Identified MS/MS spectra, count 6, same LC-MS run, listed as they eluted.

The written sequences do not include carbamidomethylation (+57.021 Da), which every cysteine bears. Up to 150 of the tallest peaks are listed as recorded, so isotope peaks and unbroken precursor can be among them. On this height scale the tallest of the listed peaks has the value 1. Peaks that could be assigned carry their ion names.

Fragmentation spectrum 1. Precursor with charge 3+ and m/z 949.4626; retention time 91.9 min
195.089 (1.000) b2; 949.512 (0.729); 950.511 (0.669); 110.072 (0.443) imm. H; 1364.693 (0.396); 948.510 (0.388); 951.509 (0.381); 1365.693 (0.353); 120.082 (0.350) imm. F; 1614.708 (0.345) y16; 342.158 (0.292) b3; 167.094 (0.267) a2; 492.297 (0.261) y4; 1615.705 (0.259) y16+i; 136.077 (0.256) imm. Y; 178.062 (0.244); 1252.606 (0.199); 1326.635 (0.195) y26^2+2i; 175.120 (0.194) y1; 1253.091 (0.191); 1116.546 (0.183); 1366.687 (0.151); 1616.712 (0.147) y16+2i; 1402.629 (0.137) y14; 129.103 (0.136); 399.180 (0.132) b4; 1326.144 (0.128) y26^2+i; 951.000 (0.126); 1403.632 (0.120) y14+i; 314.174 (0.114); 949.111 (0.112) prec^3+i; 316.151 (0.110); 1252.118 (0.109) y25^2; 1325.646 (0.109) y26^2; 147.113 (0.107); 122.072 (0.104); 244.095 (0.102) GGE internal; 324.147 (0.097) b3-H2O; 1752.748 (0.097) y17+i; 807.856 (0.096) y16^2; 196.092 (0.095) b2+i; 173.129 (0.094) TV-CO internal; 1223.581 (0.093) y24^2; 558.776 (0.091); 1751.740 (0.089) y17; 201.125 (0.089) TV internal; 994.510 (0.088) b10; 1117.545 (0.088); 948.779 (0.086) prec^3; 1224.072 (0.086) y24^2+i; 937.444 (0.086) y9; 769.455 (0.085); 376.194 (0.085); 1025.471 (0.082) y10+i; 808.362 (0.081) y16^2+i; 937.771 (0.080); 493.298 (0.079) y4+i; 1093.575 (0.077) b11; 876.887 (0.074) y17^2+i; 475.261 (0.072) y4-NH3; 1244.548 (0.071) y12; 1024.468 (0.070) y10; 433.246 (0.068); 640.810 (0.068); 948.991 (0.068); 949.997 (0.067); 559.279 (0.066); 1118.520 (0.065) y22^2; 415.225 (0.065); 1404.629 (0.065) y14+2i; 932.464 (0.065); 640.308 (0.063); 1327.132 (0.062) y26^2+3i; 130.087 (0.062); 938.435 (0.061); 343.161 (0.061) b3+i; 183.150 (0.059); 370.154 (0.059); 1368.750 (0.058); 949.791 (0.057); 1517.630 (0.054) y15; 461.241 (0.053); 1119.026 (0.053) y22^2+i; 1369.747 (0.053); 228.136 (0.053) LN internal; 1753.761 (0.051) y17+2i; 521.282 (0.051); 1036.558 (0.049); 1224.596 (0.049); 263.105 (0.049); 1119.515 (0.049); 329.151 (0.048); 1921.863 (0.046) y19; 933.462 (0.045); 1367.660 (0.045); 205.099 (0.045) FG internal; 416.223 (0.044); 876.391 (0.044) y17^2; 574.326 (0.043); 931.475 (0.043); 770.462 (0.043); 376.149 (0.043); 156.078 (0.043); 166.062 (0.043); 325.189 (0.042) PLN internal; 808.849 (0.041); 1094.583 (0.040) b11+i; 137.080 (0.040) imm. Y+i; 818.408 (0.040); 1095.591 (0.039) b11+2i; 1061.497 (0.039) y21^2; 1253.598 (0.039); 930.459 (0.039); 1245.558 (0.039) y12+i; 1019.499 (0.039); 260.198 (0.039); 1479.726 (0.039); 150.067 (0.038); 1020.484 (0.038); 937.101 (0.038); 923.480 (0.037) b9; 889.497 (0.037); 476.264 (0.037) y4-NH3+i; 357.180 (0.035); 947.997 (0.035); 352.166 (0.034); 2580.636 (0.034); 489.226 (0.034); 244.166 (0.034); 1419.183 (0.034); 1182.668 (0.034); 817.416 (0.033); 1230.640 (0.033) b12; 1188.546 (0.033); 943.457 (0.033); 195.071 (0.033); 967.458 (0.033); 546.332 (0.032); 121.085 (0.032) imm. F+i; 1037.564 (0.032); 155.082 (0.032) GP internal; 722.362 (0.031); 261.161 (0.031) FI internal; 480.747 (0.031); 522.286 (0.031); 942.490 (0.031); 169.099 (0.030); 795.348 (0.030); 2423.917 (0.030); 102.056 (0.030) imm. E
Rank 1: GHFGPLNTVAVHPDGTGYSSGGEDGFIR with an M+2 precursor (90%)

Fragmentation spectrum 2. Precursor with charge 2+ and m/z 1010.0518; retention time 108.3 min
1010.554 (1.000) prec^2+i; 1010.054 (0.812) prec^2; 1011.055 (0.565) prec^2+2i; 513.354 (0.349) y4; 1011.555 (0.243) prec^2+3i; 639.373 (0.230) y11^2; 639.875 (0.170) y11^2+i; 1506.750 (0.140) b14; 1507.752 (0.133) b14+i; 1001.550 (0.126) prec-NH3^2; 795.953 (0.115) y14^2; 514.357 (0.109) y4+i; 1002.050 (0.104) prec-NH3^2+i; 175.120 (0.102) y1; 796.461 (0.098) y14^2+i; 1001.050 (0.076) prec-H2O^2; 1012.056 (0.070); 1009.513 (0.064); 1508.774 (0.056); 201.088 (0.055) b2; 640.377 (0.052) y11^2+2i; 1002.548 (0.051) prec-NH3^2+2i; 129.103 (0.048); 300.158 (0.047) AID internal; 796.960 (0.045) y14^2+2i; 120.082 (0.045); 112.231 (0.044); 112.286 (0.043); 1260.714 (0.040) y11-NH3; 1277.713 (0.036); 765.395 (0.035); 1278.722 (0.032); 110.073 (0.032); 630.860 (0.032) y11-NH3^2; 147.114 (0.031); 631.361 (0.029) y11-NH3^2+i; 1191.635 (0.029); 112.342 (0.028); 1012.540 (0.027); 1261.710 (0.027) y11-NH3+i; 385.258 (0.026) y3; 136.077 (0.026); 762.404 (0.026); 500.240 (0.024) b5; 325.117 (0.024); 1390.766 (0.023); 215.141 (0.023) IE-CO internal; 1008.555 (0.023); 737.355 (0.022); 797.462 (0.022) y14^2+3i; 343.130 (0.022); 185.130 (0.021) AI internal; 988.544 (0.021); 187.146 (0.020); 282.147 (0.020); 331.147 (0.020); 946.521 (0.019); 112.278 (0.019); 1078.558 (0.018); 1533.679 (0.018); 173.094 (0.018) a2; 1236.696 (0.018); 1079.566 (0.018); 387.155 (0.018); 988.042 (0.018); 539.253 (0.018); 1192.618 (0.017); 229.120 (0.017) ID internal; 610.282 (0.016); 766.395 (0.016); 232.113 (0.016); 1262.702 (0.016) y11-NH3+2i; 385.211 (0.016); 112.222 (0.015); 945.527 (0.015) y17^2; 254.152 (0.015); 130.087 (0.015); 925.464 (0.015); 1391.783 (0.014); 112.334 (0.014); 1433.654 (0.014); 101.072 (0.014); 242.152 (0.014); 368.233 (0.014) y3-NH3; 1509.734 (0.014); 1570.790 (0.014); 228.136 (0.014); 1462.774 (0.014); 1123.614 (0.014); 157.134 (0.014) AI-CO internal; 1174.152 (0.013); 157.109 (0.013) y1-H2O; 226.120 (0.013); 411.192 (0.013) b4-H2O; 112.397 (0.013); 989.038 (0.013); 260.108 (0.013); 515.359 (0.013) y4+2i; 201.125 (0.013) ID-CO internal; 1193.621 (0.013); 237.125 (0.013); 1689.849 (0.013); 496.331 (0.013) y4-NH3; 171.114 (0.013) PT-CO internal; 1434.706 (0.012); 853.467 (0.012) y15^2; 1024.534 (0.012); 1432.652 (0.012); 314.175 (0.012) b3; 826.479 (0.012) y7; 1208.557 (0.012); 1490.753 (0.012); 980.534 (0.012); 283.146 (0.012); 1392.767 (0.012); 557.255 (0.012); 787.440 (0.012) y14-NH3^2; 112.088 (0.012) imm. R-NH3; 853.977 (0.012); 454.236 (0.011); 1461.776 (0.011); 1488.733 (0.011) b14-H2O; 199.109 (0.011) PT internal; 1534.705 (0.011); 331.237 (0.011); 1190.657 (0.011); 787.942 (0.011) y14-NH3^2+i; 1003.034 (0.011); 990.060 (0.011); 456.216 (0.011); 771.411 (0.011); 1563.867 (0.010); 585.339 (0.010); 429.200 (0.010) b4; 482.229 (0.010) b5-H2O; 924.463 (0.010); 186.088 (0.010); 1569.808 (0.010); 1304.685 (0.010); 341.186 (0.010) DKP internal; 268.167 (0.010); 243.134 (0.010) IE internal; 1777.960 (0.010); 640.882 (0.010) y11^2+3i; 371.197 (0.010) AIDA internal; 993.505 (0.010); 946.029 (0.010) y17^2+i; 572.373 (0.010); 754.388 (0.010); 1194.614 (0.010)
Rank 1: EAIDAIEPPTRPTDKPLR (99%)

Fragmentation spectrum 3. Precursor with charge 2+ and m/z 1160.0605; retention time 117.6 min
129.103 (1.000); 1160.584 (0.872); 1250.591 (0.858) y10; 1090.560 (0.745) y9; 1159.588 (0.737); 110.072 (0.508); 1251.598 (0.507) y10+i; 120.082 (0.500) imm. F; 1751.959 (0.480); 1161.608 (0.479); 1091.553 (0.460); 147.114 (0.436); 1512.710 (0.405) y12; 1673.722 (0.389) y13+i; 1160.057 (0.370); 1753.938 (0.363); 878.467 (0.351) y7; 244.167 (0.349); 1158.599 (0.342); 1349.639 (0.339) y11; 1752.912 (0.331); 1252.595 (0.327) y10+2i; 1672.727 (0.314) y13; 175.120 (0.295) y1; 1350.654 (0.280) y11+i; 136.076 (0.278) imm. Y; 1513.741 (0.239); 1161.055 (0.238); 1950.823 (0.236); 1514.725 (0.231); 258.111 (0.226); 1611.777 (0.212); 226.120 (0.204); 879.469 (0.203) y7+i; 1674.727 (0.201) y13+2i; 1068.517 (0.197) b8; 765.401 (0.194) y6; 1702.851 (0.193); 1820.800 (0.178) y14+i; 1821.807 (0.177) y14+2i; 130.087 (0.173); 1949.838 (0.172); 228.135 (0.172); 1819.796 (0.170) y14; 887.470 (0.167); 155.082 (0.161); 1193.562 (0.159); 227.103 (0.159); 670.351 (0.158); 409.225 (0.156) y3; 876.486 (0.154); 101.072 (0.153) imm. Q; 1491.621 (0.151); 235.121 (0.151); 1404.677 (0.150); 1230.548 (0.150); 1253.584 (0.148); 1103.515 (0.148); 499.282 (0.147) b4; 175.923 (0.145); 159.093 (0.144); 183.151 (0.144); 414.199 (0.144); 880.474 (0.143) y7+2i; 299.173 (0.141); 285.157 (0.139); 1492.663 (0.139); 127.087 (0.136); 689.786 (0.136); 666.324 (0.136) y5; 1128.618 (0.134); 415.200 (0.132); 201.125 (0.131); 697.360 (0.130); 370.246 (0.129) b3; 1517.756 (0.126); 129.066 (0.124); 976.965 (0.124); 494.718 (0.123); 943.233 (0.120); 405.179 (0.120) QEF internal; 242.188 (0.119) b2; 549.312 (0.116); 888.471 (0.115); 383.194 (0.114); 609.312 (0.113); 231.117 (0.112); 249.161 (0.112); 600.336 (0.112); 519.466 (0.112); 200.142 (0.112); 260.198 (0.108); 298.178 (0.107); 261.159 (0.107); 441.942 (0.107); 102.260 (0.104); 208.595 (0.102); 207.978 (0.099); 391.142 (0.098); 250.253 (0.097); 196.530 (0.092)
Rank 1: IKQEFCYVCPDIVQEFSR with an M+1 precursor (99%)

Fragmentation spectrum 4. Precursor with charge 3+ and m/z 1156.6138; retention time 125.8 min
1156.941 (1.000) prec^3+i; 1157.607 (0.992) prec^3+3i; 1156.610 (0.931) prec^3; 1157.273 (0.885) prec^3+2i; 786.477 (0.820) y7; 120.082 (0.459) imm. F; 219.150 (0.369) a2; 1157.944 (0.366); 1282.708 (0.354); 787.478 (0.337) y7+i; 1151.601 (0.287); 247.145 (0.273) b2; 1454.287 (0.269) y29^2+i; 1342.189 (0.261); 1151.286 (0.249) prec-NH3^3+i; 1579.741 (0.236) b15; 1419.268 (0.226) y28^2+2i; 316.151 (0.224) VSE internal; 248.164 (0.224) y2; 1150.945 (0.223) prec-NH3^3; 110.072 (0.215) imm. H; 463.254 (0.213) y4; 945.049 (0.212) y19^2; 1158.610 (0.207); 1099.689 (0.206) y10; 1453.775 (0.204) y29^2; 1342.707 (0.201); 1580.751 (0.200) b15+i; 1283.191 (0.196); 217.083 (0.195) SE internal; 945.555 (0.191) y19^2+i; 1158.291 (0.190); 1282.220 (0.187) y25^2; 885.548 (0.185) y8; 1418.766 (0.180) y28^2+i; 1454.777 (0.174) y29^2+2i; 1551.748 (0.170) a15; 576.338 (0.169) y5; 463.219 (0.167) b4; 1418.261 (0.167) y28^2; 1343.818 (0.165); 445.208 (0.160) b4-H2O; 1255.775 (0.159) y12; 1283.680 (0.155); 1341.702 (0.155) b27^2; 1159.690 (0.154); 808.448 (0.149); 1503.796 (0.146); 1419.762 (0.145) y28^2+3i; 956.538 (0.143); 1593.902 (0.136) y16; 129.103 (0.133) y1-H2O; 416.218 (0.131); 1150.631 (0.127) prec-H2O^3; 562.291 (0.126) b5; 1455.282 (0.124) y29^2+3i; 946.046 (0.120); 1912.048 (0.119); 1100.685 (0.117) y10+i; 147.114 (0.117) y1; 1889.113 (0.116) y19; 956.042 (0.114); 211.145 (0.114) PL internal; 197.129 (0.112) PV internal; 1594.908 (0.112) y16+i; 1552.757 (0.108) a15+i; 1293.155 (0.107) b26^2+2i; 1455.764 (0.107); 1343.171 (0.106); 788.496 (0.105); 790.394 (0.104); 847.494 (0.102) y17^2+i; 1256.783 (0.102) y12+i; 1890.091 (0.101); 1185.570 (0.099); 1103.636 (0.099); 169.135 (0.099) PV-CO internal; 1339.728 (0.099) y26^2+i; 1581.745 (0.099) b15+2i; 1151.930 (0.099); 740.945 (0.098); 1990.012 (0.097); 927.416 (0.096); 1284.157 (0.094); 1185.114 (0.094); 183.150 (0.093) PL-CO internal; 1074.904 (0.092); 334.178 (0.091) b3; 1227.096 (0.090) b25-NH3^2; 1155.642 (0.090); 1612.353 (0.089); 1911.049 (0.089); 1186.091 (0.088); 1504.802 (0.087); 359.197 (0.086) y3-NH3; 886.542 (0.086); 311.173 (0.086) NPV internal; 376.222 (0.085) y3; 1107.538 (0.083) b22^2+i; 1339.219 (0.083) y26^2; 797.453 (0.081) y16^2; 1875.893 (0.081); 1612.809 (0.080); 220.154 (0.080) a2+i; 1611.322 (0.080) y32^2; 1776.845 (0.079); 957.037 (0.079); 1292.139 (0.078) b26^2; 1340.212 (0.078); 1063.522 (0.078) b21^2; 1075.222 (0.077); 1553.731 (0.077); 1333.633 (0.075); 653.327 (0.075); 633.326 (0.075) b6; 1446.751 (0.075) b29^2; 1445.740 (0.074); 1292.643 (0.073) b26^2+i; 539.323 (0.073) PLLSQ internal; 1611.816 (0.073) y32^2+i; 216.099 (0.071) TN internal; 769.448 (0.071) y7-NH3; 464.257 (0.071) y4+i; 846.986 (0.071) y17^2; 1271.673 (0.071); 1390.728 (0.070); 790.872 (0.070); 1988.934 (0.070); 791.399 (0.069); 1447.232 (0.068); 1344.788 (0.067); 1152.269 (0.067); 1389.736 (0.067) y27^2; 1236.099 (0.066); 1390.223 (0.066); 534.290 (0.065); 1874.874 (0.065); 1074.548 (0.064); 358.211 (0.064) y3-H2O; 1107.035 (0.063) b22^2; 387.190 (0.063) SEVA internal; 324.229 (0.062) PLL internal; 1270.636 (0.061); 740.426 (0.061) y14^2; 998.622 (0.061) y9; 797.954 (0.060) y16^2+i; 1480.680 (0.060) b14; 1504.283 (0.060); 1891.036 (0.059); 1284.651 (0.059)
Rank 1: FVSEVAGTNPVNENVPVVGGHSGVTIVPLLSQTK with a sodium ion in place of a proton (+21.982 Da) (unlocalised) (90%)

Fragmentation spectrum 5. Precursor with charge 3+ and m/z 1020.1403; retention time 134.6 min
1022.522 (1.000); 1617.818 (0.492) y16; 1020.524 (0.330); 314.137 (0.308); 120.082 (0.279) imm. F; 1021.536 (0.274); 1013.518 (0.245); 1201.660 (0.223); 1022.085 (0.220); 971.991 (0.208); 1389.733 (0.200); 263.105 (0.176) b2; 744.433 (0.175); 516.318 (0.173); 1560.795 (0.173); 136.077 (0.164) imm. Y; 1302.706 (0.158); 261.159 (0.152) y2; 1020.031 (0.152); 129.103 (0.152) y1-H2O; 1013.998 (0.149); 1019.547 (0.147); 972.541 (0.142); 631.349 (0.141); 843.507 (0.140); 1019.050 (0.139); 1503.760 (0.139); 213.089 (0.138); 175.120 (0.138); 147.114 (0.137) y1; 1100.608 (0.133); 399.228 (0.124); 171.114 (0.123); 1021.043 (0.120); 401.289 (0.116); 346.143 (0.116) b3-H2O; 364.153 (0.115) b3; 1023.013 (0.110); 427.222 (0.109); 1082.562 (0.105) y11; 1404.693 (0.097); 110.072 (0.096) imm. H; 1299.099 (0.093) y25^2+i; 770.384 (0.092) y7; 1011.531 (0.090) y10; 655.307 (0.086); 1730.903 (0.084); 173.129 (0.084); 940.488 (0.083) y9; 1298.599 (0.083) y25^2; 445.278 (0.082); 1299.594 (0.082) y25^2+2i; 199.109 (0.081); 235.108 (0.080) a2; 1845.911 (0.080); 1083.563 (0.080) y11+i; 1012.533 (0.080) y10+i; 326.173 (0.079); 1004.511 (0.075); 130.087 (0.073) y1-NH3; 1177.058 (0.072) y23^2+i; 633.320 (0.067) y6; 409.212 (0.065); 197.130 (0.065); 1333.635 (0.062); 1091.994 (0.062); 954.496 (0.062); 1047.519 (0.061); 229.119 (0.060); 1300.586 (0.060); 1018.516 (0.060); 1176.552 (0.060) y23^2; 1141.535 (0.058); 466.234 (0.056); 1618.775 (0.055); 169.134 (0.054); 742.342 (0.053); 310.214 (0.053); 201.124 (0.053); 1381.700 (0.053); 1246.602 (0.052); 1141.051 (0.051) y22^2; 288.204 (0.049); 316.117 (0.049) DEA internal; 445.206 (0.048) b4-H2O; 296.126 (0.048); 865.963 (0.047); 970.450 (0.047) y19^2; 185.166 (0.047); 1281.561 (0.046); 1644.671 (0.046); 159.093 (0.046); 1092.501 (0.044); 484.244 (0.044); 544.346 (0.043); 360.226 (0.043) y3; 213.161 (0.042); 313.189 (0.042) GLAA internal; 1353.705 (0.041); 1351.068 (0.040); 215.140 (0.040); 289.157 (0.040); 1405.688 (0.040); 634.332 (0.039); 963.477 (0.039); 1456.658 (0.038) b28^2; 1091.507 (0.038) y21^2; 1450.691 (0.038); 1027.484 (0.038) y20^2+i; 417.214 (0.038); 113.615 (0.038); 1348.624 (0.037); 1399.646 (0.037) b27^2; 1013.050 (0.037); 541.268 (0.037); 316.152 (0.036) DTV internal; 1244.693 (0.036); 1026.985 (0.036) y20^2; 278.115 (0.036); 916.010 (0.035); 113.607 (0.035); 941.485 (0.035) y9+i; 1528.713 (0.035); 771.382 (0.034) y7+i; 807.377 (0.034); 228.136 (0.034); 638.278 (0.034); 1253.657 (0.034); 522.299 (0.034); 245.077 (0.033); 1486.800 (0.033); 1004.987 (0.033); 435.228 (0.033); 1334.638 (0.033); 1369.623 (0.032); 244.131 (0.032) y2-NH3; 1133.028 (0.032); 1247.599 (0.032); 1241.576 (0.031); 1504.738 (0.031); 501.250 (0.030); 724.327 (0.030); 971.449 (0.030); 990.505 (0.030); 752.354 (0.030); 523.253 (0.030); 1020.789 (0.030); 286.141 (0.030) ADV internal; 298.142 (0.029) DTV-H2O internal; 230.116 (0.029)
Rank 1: FDTVDEAVELANDSDYGLAAGIHSADVNK and a sodium ion in place of a proton (+21.982 Da), position not fixed by the fragments (90%)

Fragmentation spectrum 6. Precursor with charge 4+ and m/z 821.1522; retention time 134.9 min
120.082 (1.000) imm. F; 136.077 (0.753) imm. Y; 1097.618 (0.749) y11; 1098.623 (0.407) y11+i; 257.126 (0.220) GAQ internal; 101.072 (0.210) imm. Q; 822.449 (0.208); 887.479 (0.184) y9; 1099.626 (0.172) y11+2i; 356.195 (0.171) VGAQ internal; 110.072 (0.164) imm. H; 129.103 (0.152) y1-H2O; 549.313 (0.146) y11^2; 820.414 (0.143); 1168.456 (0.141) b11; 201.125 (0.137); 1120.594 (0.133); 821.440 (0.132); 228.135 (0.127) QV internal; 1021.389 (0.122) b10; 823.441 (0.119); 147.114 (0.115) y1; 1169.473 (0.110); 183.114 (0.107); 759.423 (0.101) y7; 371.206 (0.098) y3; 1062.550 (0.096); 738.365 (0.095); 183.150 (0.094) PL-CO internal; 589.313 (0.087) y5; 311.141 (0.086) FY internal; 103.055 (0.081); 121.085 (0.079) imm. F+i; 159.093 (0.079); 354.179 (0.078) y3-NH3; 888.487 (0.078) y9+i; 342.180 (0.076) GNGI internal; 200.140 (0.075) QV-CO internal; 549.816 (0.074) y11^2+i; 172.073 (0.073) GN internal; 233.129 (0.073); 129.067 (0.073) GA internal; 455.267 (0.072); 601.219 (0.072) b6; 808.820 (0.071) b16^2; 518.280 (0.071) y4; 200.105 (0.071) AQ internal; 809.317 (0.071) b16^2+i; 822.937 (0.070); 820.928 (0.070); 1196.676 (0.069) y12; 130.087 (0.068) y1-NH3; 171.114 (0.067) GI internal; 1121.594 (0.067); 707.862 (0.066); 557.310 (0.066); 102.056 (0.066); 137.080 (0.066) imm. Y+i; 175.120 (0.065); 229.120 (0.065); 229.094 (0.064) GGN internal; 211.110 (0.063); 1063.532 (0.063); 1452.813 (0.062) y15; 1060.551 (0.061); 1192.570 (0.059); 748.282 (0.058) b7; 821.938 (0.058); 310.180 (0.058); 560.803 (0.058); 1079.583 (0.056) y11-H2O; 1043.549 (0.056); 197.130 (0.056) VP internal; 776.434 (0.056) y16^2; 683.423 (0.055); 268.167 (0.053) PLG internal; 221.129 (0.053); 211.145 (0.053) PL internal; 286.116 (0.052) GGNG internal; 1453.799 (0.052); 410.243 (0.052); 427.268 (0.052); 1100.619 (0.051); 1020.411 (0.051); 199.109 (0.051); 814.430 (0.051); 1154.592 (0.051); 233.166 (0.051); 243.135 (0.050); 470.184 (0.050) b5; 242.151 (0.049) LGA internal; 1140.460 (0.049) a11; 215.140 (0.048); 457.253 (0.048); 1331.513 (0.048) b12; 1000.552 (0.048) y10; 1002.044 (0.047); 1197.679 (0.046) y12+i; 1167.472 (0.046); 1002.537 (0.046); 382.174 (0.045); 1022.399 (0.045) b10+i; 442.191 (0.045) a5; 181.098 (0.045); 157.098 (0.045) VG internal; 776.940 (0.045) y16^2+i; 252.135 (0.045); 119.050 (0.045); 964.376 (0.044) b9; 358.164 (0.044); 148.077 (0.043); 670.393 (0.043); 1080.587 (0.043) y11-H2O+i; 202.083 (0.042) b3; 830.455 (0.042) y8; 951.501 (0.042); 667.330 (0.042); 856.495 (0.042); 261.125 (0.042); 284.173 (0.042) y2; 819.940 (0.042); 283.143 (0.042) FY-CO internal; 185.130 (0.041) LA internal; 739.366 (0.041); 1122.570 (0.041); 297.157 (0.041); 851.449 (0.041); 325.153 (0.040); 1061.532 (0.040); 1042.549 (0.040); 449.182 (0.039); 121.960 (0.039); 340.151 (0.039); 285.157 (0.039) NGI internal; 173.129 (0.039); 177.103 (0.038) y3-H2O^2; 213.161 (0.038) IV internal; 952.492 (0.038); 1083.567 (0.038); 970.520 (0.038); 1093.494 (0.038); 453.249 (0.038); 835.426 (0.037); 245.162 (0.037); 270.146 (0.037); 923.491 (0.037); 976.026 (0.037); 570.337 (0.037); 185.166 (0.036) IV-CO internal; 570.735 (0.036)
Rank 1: GGSMHMFTN[Deamidated]GFYGGNGIVGAQVPLGAGLAFSHK with an M+1 precursor (90%)

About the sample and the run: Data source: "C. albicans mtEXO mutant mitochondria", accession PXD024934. Source species: Candida albicans. Conditions of this sample: material: isolated mitochondria; extract: FASP trypsin digest. Digestion was done with trypsin. MS/MS on LTQ Orbitrap Elite, fragmentation by HCD.